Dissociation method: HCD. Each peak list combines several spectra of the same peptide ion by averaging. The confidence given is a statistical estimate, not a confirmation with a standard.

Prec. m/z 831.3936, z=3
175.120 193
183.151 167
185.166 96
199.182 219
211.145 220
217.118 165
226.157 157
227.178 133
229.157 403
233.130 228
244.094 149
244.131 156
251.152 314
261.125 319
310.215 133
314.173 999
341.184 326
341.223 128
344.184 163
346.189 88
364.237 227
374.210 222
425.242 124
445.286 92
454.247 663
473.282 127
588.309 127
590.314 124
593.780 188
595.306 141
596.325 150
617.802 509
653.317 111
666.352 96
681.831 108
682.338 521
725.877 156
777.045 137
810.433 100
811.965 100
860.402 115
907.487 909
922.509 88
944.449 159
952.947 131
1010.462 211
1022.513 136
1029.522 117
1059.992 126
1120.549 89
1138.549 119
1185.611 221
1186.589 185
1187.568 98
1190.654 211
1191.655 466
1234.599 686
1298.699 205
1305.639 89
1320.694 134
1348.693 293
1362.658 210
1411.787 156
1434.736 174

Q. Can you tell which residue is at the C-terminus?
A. Arginine (R).

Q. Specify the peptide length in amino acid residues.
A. Residue count: 23.

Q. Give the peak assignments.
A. y8 = 907.49, y11 = 1234.60, y8^2 = 454.25, y6 = 682.34, y11^2 = 617.80, DPK internal = 341.18, b2 = 261.13, a2 = 233.13, b3 = 374.21, PL internal = 211.15, y19^2 = 1010.46, y13 = 1362.66, y1 = 175.12, PL-CO internal = 183.15, b9 = 944.45, PK internal = 226.16, y5 = 595.31, y22^3 = 777.05, y9 = 1022.51, PLV internal = 310.22, y18^2 = 952.95, b4 = 473.28, b5 = 588.31, y20^2 = 1059.99, PLVD internal = 425.24, y16^2 = 860.40, y12^2 = 653.32, y13^2 = 681.83, y7 = 810.43, a4 = 445.29, y12 = 1305.64

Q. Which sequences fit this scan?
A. YPLVDGQGNWGAPDDPKSFAAMR
Posterior probability: 0.99
Close rivals: n/a